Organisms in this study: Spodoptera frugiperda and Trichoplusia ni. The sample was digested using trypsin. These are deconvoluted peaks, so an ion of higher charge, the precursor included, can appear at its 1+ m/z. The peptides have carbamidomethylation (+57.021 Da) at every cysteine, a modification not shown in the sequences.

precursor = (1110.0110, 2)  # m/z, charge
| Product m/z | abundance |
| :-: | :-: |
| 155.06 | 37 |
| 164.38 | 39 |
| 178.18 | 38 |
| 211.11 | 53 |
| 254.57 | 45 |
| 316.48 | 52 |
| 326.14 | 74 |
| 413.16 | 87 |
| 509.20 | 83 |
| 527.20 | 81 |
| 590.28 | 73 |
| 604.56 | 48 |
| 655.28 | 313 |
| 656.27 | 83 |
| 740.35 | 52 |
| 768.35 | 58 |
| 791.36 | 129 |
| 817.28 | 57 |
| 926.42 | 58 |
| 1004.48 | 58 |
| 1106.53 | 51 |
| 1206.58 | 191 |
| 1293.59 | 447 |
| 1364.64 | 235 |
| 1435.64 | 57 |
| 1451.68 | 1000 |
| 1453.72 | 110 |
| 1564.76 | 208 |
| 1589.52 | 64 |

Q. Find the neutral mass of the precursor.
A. M = (m/z − 1.00728) × 2 = 2218.007 Da.

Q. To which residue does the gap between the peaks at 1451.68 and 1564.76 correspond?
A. The step is 113.08; leucine or isoleucine (L/I) has residue mass 113.08 and matches it.

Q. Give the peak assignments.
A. 590.28: y4 | 791.36: y6 +NS | 1004.48: y8 +NV | 1206.58: y10 +TT | 1293.59: y11 +S | 1364.64: y12 +A | 1451.68: y13 +S | 1564.76: y14 +L | 211.11: b2 +[Gln->pyro-Glu]-QV | 326.14: b3 +D | 413.16: b4 +S | 527.20: b5 +N | 655.28: b6 +Q | 768.35: b7 +L | 926.42: b9 +SA | 509.20: b5-18

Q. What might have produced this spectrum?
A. [Gln->pyro-Glu]-QVDSNQLSASTTNVNSHFMR
Match confidence: 99%

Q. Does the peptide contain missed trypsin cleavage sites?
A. No missed cleavages.